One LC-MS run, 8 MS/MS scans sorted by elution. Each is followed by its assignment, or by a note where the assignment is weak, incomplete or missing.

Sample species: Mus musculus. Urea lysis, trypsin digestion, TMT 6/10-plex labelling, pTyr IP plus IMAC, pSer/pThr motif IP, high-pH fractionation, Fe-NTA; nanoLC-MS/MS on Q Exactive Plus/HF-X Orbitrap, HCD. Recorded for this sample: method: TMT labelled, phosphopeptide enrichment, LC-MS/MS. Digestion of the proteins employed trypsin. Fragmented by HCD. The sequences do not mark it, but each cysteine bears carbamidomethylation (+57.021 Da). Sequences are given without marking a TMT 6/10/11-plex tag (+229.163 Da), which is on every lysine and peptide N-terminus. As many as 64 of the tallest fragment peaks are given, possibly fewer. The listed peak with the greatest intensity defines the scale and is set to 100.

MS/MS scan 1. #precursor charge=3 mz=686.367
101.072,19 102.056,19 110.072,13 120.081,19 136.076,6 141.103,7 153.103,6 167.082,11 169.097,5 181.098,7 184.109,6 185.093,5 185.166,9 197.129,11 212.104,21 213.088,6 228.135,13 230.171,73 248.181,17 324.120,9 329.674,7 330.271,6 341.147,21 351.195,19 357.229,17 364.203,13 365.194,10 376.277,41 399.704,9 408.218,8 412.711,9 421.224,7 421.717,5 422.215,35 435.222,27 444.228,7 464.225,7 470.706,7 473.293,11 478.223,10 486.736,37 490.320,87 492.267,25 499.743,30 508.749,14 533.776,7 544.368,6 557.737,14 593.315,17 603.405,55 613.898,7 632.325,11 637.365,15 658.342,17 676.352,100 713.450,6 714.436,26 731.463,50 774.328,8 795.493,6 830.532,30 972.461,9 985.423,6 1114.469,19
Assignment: FDTT[Phospho]PNELVQLNK 98%
Modified residues: phosphorylation on T4
Backbone bonds with an ion: 10 of 12
From protein: Oxidation resistance protein 1 (Oxr1, Q4KMM3)
Position in protein: 115-127
Neutral mass: 2056.079 Da
Ion assignments:
101.072,19[Q immonium] 102.056,19[E immonium] 110.072,13[n/a] 120.081,19[F immonium] 136.076,6[n/a] 141.103,7[n/a] 153.103,6[n/a] 167.082,11[n/a] 169.097,5[n/a] 181.098,7[n/a] 184.109,6[int(PN-CO)] 185.093,5[n/a] 185.166,9[n/a] 197.129,11[n/a] 212.104,21[int(PN)] 213.088,6[n/a] 228.135,13[int(VQ)] 230.171,73[intact tag] 248.181,17[n/a] 324.120,9[n/a] 329.674,7[n/a] 330.271,6[n/a] 341.147,21[int(PNE)] 351.195,19[n/a] 357.229,17[n/a] 364.203,13[n/a] 365.194,10[n/a] 376.277,41[y1] 399.704,9[n/a] 408.218,8[n/a] 412.711,9[n/a] 421.224,7[n/a] 421.717,5[n/a] 422.215,35[n/a] 435.222,27[n/a] 444.228,7[n/a] 464.225,7[n/a] 470.706,7[n/a] 473.293,11[y2-NH3] 478.223,10[n/a] 486.736,37[n/a] 490.320,87[y2] 492.267,25[b2] 499.743,30[n/a] 508.749,14[n/a] 533.776,7[n/a] 544.368,6[n/a] 557.737,14[n/a] 593.315,17[b3] 603.405,55[y3] 613.898,7[n/a] 632.325,11[n/a] 637.365,15[n/a] 658.342,17[n/a] 676.352,100[b4-H3PO4] 713.450,6[y4-H2O] 714.436,26[y4-NH3] 731.463,50[y4] 774.328,8[b4] 795.493,6[n/a] 830.532,30[y5] 972.461,9[n/a] 985.423,6[b6] 1114.469,19[b7]

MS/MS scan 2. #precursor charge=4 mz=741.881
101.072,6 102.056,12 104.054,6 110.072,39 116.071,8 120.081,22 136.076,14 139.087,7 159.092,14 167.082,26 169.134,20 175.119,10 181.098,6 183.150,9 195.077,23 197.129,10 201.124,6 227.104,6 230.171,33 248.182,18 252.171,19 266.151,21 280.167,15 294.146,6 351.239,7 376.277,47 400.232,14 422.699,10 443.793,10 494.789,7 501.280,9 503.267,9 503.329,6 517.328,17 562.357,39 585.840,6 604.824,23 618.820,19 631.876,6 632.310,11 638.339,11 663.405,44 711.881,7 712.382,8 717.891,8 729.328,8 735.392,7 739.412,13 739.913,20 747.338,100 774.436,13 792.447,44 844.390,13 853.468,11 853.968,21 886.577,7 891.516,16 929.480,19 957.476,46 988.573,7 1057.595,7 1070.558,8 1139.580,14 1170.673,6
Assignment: KGLEFPMTDLDMLS[Phospho]PIHTPQR 90%
Modified residues: phosphorylation on S14
Backbone bonds with an ion: 8 of 20
From protein: Target of Myb1 membrane trafficking protein (Tom1, O88746)
Position in protein: 147-167
Neutral mass: 2963.495 Da
Ion assignments:
101.072,6[Q immonium] 102.056,12[E immonium] 104.054,6[M immonium] 110.072,39[H immonium] 116.071,8[n/a] 120.081,22[F immonium] 136.076,14[n/a] 139.087,7[n/a] 159.092,14[n/a] 167.082,26[n/a] 169.134,20[n/a] 175.119,10[y1] 181.098,6[n/a] 183.150,9[n/a] 195.077,23[n/a] 197.129,10[n/a] 201.124,6[n/a] 227.104,6[n/a] 230.171,33[intact tag] 248.182,18[n/a] 252.171,19[n/a] 266.151,21[n/a] 280.167,15[n/a] 294.146,6[n/a] 351.239,7[n/a] 376.277,47[n/a] 400.232,14[y3] 422.699,10[n/a] 443.793,10[b4 2+] 494.789,7[n/a] 501.280,9[y4] 503.267,9[n/a] 503.329,6[n/a] 517.328,17[b5 2+] 562.357,39[n/a] 585.840,6[n/a] 604.824,23[n/a] 618.820,19[n/a] 631.876,6[n/a] 632.310,11[n/a] 638.339,11[y5] 663.405,44[n/a] 711.881,7[n/a] 712.382,8[n/a] 717.891,8[n/a] 729.328,8[n/a] 735.392,7[n/a] 739.412,13[b9 2+] 739.913,20[b9 2+ iso1] 747.338,100[n/a] 774.436,13[n/a] 792.447,44[n/a] 844.390,13[n/a] 853.468,11[b11 2+] 853.968,21[b11 2+ iso1] 886.577,7[b4] 891.516,16[n/a] 929.480,19[n/a] 957.476,46[n/a] 988.573,7[n/a] 1057.595,7[n/a] 1070.558,8[n/a] 1139.580,14[n/a] 1170.673,6[n/a]

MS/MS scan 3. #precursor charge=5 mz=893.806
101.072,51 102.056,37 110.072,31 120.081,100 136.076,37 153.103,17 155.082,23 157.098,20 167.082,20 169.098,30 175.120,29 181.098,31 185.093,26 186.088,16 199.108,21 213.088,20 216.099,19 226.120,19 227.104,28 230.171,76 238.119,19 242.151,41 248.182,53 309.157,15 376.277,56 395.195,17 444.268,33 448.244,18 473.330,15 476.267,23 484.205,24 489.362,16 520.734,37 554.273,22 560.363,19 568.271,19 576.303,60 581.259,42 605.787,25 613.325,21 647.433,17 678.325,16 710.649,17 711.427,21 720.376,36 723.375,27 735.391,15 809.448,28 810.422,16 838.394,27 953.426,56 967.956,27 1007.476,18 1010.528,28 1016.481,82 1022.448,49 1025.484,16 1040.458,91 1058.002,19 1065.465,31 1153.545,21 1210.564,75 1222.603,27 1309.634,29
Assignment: SMQFDDSIGVLQANSQGFT[Phospho]PPGMDRSS[Phospho]PDNSPVHGMLR 50%; or SMQFDDSIGVLQANS[Phospho]QGFTPPGMDRSS[Phospho]PDNSPVHGMLR 25%; or SMQFDDSIGVLQANSQGFT[Phospho]PPGMDRS[Phospho]SPDNSPVHGMLR 5%
The fragments leave the site open.
From protein: Calcium-activated potassium channel subunit alpha-1 (Kcnma1, Q08460)
Position in protein: 898-935
Neutral mass: 4463.994 Da
Ion assignments (best match):
101.072,51[Q immonium] 102.056,37[n/a] 110.072,31[H immonium] 120.081,100[F immonium] 136.076,37[n/a] 153.103,17[n/a] 155.082,23[int(PG)] 157.098,20[int(GV)] 167.082,20[int(SP-H2O)] 169.098,30[n/a] 175.120,29[y1] 181.098,31[n/a] 185.093,26[int(SP)] 186.088,16[int(AN)] 199.108,21[n/a] 213.088,20[int(PD)] 216.099,19[int(SQ)] 226.120,19[n/a] 227.104,28[n/a] 230.171,76[intact tag] 238.119,19[n/a] 242.151,41[int(LQ)] 248.182,53[n/a] 309.157,15[n/a] 376.277,56[n/a] 395.195,17[n/a] 444.268,33[n/a] 448.244,18[b2] 473.330,15[n/a] 476.267,23[y4] 484.205,24[n/a] 489.362,16[n/a] 520.734,37[n/a] 554.273,22[y10-H2O 2+] 560.363,19[n/a] 568.271,19[n/a] 576.303,60[b3] 581.259,42[n/a] 605.787,25[n/a] 613.325,21[y5] 647.433,17[n/a] 678.325,16[n/a] 710.649,17[y19 3+] 711.427,21[n/a] 720.376,36[n/a] 723.375,27[b4] 735.391,15[n/a] 809.448,28[y7] 810.422,16[n/a] 838.394,27[b5] 953.426,56[b6] 967.956,27[y18-H3PO4 2+] 1007.476,18[n/a] 1010.528,28[y9] 1016.481,82[y19-H3PO4 2+] 1022.448,49[b7-H2O] 1025.484,16[n/a] 1040.458,91[b7] 1058.002,19[n/a] 1065.465,31[y19 2+] 1153.545,21[b8] 1210.564,75[b9] 1222.603,27[y11] 1309.634,29[b10]

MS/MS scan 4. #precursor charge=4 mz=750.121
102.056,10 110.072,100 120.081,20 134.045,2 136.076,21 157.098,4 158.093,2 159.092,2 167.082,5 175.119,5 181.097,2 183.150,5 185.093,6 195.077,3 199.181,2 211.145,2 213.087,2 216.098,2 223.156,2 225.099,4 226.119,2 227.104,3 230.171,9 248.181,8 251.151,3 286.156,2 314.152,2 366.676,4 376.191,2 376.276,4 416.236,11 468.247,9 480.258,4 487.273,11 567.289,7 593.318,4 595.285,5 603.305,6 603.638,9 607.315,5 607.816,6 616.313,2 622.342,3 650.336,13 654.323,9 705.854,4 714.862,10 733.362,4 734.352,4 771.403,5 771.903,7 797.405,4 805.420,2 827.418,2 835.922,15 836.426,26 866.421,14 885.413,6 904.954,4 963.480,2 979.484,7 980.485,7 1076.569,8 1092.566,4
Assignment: ADAYFS[Phospho]PIHSQLEHLLDPSSFTGR 99%
Modified residues: phosphorylation on S6
Backbone bonds with an ion: 11 of 23
From protein: Adenylosuccinate lyase (Adsl, P54822)
Position in protein: 429-452
Neutral mass: 2996.455 Da
Ion assignments:
102.056,10[E immonium] 110.072,100[H immonium] 120.081,20[F immonium] 134.045,2[n/a] 136.076,21[Y immonium] 157.098,4[int(PS-CO)] 158.093,2[y1-NH3] 159.092,2[n/a] 167.082,5[int(PS-H2O)] 175.119,5[y1] 181.097,2[n/a] 183.150,5[int(PI-CO)] 185.093,6[int(PS)] 195.077,3[n/a] 199.181,2[n/a] 211.145,2[int(PI)] 213.087,2[int(DP)] 216.098,2[int(SQ)] 223.156,2[int(IH-CO)] 225.099,4[int(HS)] 226.119,2[n/a] 227.104,3[n/a] 230.171,9[intact tag] 248.181,8[n/a] 251.151,3[int(IH)] 286.156,2[n/a] 314.152,2[n/a] 366.676,4[n/a] 376.191,2[y7 2+] 376.276,4[n/a] 416.236,11[b2] 468.247,9[n/a] 480.258,4[y4] 487.273,11[b3] 567.289,7[y5] 593.318,4[n/a] 595.285,5[n/a] 603.305,6[n/a] 603.638,9[n/a] 607.315,5[b9-H3PO4 2+] 607.816,6[b9-H3PO4 2+ iso1] 616.313,2[n/a] 622.342,3[a4] 650.336,13[b4] 654.323,9[y6] 705.854,4[n/a] 714.862,10[b11-H3PO4 2+] 733.362,4[y7-H2O] 734.352,4[y19 3+] 771.403,5[b12-H3PO4 2+] 771.903,7[b12-H3PO4 2+ iso1] 797.405,4[b5] 805.420,2[n/a] 827.418,2[n/a] 835.922,15[b13-H3PO4 2+] 836.426,26[b13-H3PO4 2+ iso1] 866.421,14[b6-H3PO4] 885.413,6[n/a] 904.954,4[n/a] 963.480,2[b7-H3PO4] 979.484,7[y9] 980.485,7[y9 iso1] 1076.569,8[b8-H3PO4] 1092.566,4[y10]

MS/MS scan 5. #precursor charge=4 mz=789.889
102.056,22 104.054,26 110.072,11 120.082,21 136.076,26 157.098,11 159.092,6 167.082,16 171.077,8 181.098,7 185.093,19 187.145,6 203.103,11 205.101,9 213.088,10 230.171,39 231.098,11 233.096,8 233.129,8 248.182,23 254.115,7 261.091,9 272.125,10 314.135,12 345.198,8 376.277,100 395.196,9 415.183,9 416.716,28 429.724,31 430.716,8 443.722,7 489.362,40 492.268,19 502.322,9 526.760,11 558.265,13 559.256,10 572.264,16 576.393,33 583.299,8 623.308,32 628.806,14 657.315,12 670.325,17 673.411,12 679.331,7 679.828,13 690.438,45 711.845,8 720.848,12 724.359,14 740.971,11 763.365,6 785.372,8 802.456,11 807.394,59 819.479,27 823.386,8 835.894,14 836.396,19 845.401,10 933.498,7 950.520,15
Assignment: DFMTT[Phospho]PPCITTETISTTMENSLK 85%
Modified residues: phosphorylation on T5
Backbone bonds with an ion: 10 of 22
From protein: Band 4.1-like protein 1 (Epb41l1, Q9Z2H5)
Position in protein: 737-759
Neutral mass: 3155.527 Da
Ion assignments:
102.056,22[E immonium] 104.054,26[M immonium] 110.072,11[n/a] 120.082,21[F immonium] 136.076,26[n/a] 157.098,11[n/a] 159.092,6[n/a] 167.082,16[n/a] 171.077,8[n/a] 181.098,7[n/a] 185.093,19[int(TT-H2O)] 187.145,6[n/a] 203.103,11[int(TT)] 205.101,9[int(MT-CO)] 213.088,10[int(TE-H2O)] 230.171,39[intact tag] 231.098,11[int(TE)] 233.096,8[int(MT)] 233.129,8[n/a] 248.182,23[n/a] 254.115,7[n/a] 261.091,9[int(ME)] 272.125,10[n/a] 314.135,12[n/a] 345.198,8[b1] 376.277,100[y1] 395.196,9[n/a] 415.183,9[n/a] 416.716,28[n/a] 429.724,31[n/a] 430.716,8[n/a] 443.722,7[n/a] 489.362,40[y2] 492.268,19[b2] 502.322,9[n/a] 526.760,11[n/a] 558.265,13[n/a] 559.256,10[n/a] 572.264,16[n/a] 576.393,33[y3] 583.299,8[n/a] 623.308,32[b3] 628.806,14[n/a] 657.315,12[n/a] 670.325,17[int(PPCITT)] 673.411,12[y4-NH3] 679.331,7[n/a] 679.828,13[n/a] 690.438,45[y4] 711.845,8[n/a] 720.848,12[n/a] 724.359,14[b4] 740.971,11[n/a] 763.365,6[n/a] 785.372,8[precursor-H2O 4+] 802.456,11[y5-NH3] 807.394,59[b5-H3PO4] 819.479,27[y5] 823.386,8[n/a] 835.894,14[n/a] 836.396,19[n/a] 845.401,10[n/a] 933.498,7[y6-NH3] 950.520,15[y6]

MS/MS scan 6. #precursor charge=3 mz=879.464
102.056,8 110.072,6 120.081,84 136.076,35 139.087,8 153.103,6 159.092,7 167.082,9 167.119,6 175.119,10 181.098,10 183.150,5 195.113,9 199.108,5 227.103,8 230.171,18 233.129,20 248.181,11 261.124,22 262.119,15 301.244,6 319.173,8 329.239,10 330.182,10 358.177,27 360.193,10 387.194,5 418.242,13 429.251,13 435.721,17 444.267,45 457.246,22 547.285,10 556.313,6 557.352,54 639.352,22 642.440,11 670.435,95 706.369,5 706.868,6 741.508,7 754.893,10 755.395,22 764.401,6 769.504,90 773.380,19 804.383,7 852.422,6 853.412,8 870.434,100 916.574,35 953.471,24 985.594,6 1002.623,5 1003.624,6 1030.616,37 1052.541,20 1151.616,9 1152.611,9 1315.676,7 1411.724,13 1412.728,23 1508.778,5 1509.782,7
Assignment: VDLLVFNPPYVVT[Phospho]PPEEVGSR 99%
Modified residues: phosphorylation on T13
Backbone bonds with an ion: 13 of 20
Neutral mass: 2635.370 Da
Ion assignments:
102.056,8[E immonium] 110.072,6[n/a] 120.081,84[F immonium] 136.076,35[Y immonium] 139.087,8[n/a] 153.103,6[n/a] 159.092,7[n/a] 167.082,9[n/a] 167.119,6[int(PP-CO)] 175.119,10[y1] 181.098,10[n/a] 183.150,5[n/a] 195.113,9[int(PP)] 199.108,5[int(PE-CO)] 227.103,8[int(PE)] 230.171,18[intact tag] 233.129,20[int(PY-CO)] 248.181,11[n/a] 261.124,22[int(PY)] 262.119,15[int(FN)] 301.244,6[a1] 319.173,8[y3] 329.239,10[b1] 330.182,10[n/a] 358.177,27[int(PPY)] 360.193,10[int(PYV)] 387.194,5[y7 2+] 418.242,13[y4] 429.251,13[n/a] 435.721,17[y8 2+] 444.267,45[b2] 457.246,22[int(PPYV)] 547.285,10[y5] 556.313,6[int(PPYVV)] 557.352,54[b3] 639.352,22[n/a] 642.440,11[a4] 670.435,95[b4] 706.369,5[y13-H3PO4 2+] 706.868,6[y13-H3PO4 2+ iso1] 741.508,7[a5] 754.893,10[y14-H3PO4 2+] 755.395,22[n/a] 764.401,6[n/a] 769.504,90[b5] 773.380,19[y7] 804.383,7[n/a] 852.422,6[y8-H2O] 853.412,8[y8-NH3] 870.434,100[y8] 916.574,35[b6] 953.471,24[y9-H3PO4] 985.594,6[n/a] 1002.623,5[a7] 1003.624,6[a7 iso1] 1030.616,37[b7] 1052.541,20[y10-H3PO4] 1151.616,9[y11-H3PO4] 1152.611,9[y11-H3PO4 iso1] 1315.676,7[n/a] 1411.724,13[y13-H3PO4] 1412.728,23[n/a] 1508.778,5[y14-H3PO4] 1509.782,7[y14-H3PO4 iso1]

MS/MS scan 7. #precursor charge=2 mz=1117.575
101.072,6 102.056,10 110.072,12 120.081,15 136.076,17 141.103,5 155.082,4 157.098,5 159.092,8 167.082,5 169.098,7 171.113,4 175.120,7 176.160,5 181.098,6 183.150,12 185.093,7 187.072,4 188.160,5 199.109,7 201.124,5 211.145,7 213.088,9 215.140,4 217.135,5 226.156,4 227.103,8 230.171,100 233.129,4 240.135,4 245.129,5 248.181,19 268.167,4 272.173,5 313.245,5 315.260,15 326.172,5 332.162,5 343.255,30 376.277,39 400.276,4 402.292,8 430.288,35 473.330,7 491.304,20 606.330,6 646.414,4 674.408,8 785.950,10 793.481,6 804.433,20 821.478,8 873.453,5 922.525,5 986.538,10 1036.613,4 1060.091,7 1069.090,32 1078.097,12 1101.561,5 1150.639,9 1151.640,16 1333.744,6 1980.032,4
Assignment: LSPFFTLDLS[Phospho]PTDDK 99%
Modified residues: phosphorylation on S10
Backbone bonds with an ion: 10 of 14
From protein: Rho GTPase-activating protein 32 (Arhgap32, Q811P8)
Position in protein: 862-876
Neutral mass: 2233.135 Da
Ion assignments:
101.072,6[n/a] 102.056,10[n/a] 110.072,12[n/a] 120.081,15[F immonium] 136.076,17[n/a] 141.103,5[n/a] 155.082,4[n/a] 157.098,5[n/a] 159.092,8[n/a] 167.082,5[n/a] 169.098,7[n/a] 171.113,4[n/a] 175.120,7[n/a] 176.160,5[n/a] 181.098,6[n/a] 183.150,12[n/a] 185.093,7[n/a] 187.072,4[n/a] 188.160,5[n/a] 199.109,7[n/a] 201.124,5[n/a] 211.145,7[n/a] 213.088,9[n/a] 215.140,4[n/a] 217.135,5[n/a] 226.156,4[n/a] 227.103,8[n/a] 230.171,100[intact tag] 233.129,4[n/a] 240.135,4[n/a] 245.129,5[n/a] 248.181,19[n/a] 268.167,4[n/a] 272.173,5[n/a] 313.245,5[n/a] 315.260,15[a1] 326.172,5[n/a] 332.162,5[int(SPF)] 343.255,30[b1] 376.277,39[y1] 400.276,4[n/a] 402.292,8[a2] 430.288,35[b2] 473.330,7[n/a] 491.304,20[y2] 606.330,6[y3] 646.414,4[a4] 674.408,8[b4] 785.950,10[n/a] 793.481,6[a5] 804.433,20[y5] 821.478,8[b5] 873.453,5[y6-H3PO4] 922.525,5[b6] 986.538,10[y7-H3PO4] 1036.613,4[n/a] 1060.091,7[n/a] 1069.090,32[n/a] 1078.097,12[n/a] 1101.561,5[y8-H3PO4] 1150.639,9[b8] 1151.640,16[n/a] 1333.744,6[n/a] 1980.032,4[n/a]

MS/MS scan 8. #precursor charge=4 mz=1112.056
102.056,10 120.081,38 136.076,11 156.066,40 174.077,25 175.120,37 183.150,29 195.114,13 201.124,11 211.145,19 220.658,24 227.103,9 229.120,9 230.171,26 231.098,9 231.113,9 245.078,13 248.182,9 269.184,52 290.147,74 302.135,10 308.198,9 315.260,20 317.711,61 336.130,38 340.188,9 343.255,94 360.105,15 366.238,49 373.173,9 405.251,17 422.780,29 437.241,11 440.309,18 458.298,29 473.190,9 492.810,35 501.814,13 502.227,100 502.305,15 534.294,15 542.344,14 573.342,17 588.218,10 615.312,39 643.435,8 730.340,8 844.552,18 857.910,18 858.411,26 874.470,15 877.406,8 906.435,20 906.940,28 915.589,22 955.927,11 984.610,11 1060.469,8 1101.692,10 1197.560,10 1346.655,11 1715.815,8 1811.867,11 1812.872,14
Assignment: IPPPPLASVDLDEDFLFTEPLPPPLEFANS[Phospho]FDIPDDR 90%
Modified residues: phosphorylation on S30
Backbone bonds with an ion: 11 of 36
From protein: SH3 and multiple ankyrin repeat domains protein 2 (Shank2, Q80Z38)
Position in protein: 1016-1052
Neutral mass: 4444.195 Da
Ion assignments:
102.056,10[E immonium] 120.081,38[F immonium] 136.076,11[n/a] 156.066,40[n/a] 174.077,25[n/a] 175.120,37[y1] 183.150,29[n/a] 195.114,13[n/a] 201.124,11[n/a] 211.145,19[n/a] 220.658,24[n/a] 227.103,9[n/a] 229.120,9[n/a] 230.171,26[intact tag] 231.098,9[n/a] 231.113,9[n/a] 245.078,13[n/a] 248.182,9[n/a] 269.184,52[n/a] 290.147,74[y2] 302.135,10[int(SVD)] 308.198,9[int(PPL)] 315.260,20[a1] 317.711,61[n/a] 336.130,38[n/a] 340.188,9[int(EPL)] 343.255,94[b1] 360.105,15[int(DED)] 366.238,49[n/a] 373.173,9[int(ASVD)] 405.251,17[int(PPPL)] 422.780,29[n/a] 437.241,11[int(EPLP)] 440.309,18[b2] 458.298,29[n/a] 473.190,9[int(DLDE)] 492.810,35[n/a] 501.814,13[n/a] 502.227,100[y4] 502.305,15[int(PPPPL)] 534.294,15[int(PPPLE)] 542.344,14[n/a] 573.342,17[int(PPPPLA)] 588.218,10[n/a] 615.312,39[y5] 643.435,8[n/a] 730.340,8[y6] 844.552,18[b6] 857.910,18[y15-H3PO4 2+] 858.411,26[y15-H3PO4 2+ iso1] 874.470,15[n/a] 877.406,8[y7] 906.435,20[y16-H3PO4 2+] 906.940,28[y16-H3PO4 2+ iso1] 915.589,22[b7] 955.927,11[n/a] 984.610,11[b8-H2O] 1060.469,8[y9-H3PO4] 1101.692,10[b9] 1197.560,10[n/a] 1346.655,11[n/a] 1715.815,8[n/a] 1811.867,11[y16-H3PO4] 1812.872,14[y16-H3PO4 iso1]